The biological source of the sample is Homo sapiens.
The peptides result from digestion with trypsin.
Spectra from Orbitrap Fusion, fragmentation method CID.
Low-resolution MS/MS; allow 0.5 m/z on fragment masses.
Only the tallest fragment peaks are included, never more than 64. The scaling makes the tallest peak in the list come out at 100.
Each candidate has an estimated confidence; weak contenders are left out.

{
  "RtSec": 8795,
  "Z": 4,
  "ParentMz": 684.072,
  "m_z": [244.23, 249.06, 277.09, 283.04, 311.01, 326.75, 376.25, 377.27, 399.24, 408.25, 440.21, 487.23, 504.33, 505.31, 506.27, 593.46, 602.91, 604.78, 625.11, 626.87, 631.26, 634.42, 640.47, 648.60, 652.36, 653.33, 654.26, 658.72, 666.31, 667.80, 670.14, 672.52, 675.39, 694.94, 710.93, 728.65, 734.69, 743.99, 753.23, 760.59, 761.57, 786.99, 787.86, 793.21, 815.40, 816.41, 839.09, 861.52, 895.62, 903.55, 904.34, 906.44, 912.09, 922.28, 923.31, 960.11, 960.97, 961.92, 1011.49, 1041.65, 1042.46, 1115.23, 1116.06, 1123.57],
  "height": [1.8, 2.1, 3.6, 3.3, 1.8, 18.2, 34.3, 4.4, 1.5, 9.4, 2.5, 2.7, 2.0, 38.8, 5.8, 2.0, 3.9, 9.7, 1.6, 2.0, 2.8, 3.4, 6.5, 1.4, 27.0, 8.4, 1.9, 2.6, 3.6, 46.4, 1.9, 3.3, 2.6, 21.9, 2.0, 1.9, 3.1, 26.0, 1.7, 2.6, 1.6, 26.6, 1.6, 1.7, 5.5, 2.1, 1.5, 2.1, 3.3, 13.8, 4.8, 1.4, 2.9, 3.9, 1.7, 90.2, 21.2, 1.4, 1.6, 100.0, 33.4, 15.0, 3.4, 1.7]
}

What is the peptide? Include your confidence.
DYYHDLDPEEARDWLYFEK(tmt) (confidence 99%)

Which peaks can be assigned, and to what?
| m/z | ion |
|---|---|
| 376.25 | y1 |
| 505.31 | y2 |
| 652.36 | y3 |
| 326.75 | y3^2 |
| 815.40 | y4 |
| 408.25 | y4^2 |
| 604.78 | y12^3 |
| 922.28 | b7 |
| 903.55 | b14^2 |
| 960.11 | b15^2 |
| 1041.65 | b16^2 |
| 694.94 | b16^3 |
| 1115.23 | b17^2 |
| 786.99 | b18^3 |
| 487.23 | y2-H2O |
| 743.99 | b12-H2O^2 or b17^3 |
| 377.27 | y1+i |
| 506.27 | y2+i |
| 653.33 | y3+i |
| 816.41 | y4+i |
| 923.31 | b7+i |